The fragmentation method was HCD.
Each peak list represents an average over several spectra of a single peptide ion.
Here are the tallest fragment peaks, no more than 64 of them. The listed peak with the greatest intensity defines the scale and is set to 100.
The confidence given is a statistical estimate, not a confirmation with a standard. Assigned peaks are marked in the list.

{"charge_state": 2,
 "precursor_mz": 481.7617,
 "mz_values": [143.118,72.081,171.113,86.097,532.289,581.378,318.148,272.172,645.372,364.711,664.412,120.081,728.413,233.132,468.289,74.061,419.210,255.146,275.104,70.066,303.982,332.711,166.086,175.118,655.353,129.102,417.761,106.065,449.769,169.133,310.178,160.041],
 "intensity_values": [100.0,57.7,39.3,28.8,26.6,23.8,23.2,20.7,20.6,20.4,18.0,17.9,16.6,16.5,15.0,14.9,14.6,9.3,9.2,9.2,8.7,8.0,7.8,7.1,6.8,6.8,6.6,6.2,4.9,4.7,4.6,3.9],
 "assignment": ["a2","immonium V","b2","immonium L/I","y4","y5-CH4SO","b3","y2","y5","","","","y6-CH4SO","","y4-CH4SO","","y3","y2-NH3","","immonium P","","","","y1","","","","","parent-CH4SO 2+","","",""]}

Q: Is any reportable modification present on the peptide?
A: Yes, modified as follows: oxidation on M3 and oxidation on M6.

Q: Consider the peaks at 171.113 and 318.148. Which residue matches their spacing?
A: Between the peaks lies a gap of 147.035, matching methionine (M) with oxidation, for which the residue mass is 147.035.

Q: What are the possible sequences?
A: AVM(ox)LLM(ox)PR - 99%

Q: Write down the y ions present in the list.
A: y1, y2, y3, y4 and y5.